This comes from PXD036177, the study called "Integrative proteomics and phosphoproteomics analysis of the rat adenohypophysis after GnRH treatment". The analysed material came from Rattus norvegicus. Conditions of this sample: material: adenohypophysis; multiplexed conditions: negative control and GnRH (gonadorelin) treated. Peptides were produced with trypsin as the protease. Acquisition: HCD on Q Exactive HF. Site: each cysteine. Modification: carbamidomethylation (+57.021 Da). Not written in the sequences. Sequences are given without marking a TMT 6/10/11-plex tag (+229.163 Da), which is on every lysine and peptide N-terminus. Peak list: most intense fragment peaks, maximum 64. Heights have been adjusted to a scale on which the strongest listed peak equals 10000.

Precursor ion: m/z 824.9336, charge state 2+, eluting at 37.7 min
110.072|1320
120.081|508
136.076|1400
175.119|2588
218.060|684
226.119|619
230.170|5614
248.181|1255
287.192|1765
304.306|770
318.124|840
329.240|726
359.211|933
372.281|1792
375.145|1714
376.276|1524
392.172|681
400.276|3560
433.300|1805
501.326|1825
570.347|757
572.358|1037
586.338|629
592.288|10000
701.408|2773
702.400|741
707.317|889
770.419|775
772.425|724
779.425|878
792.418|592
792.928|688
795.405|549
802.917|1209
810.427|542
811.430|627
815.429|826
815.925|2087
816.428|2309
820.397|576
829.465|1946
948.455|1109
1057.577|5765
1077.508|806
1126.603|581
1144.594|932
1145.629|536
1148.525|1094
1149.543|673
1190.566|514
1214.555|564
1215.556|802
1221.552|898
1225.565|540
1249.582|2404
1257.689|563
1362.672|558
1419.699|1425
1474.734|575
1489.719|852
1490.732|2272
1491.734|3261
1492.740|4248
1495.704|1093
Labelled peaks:
* 175.12 = y1 +R
* 392.17 = y3 +GC
* 592.29 = y5 +SL
* 707.32 = y6 +D
* 820.40 = y7 +L
* 948.46 = y8 +Q
* 1077.51 = y9 +E
* 1148.53 = y10 +A
* 1249.58 = y11 +T
* 1362.67 = y12 +I
* 287.19 = b1 +G
* 400.28 = b2 +I
* 501.33 = b3 +T
* 572.36 = b4 +A
* 701.41 = b5 +E
* 829.47 = b6 +Q
* 1057.58 = b8 +LD
* 1144.59 = b9 +S
* 1257.69 = b10 +L
* 1474.73 = b12 +GC
* 318.12 = y2-NH3
* 375.15 = y3-NH3
* 1126.60 = b9-H2O
* 372.28 = a2
* 815.93 = p-H2O++
* 816.43 = p-NH3++
* 218.06 = internal GC
* 230.17 = tag ion
Shortlist:
#1 GITAEQLDSLGCR, 0.99
Modified residues: only the fixed ones | Elemental formula: C65[13C]4H118N19[15N]O24S | Calculated mass: 1647.8453 Da | Precursor error: +4.4 ppm | Intensity explained: 60% | Backbone bonds with an ion: 11 of 12 | Protein's organism: Rattus norvegicus | Neutral mass: 1647.853 Da